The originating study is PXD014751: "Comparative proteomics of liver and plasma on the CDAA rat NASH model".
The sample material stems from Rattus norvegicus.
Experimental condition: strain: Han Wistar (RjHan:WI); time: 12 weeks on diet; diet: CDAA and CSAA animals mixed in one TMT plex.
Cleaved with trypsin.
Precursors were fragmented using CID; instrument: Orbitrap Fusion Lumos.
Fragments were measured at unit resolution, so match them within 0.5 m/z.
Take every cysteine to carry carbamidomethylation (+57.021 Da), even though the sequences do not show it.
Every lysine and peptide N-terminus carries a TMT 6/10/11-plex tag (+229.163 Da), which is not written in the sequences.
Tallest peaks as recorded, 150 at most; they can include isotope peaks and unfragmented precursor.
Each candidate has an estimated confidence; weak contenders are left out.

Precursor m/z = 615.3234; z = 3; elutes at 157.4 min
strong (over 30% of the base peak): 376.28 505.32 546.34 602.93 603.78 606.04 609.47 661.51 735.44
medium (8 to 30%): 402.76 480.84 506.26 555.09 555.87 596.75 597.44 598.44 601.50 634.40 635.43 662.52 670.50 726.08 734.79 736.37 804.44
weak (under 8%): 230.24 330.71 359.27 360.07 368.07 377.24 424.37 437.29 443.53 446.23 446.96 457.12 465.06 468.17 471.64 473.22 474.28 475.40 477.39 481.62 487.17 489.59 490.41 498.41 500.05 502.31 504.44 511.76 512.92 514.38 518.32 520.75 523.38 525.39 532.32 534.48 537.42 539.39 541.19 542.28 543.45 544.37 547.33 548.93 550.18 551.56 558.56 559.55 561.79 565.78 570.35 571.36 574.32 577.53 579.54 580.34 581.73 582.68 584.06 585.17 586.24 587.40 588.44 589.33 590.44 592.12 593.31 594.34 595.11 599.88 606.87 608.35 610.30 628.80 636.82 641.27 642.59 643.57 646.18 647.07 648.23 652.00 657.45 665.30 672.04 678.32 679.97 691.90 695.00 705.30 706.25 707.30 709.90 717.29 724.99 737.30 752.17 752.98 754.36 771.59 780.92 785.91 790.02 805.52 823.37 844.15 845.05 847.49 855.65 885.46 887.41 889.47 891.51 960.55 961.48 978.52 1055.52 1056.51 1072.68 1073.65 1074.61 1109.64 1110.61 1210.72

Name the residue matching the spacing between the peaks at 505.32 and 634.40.
For a gap of 129.08, the match is glutamate (E), with residue mass 129.04.

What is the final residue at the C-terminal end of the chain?
K, that is, lysine.

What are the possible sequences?
SLGSMVSSMTEEK
Assignment confidence: almost certain, 99%
Not ruled out: none in contention

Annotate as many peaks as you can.
376.28: y1 | 377.24: y1 iso1 | 402.76: b6^2+ | 480.84: b8-H2O^2+ | 505.32: y2 | 506.26: y2 iso1 | 546.34: b9-H2O^2+ or a4 | 555.09: b9^2+ | 574.32: b4 | 596.75: b10-H2O^2+ | 606.04: b10^2+ | 609.47: p-H2O^3+ | 634.40: y3 | 635.43: y3 iso1 | 661.51: b11-H2O^2+ | 670.50: b11^2+ or y10-H2O^2+ | 705.30: b5 | 726.08: b12-H2O^2+ | 734.79: b12^2+ | 735.44: y4 | 736.37: y4 iso1 | 804.44: b6 | 805.52: b6 iso1 | 891.51: b7 | 978.52: b8 | 1109.64: b9 | 1110.61: b9 iso1

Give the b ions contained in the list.
b4, b5, b6, b7, b8, b9, b10 and b12.

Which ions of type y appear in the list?
y1, y2, y3 and y4.

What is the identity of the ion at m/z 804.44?
The annotation at m/z 804.44 is b6, which stands for the first 6 residues (SLGSMV), charge 1+.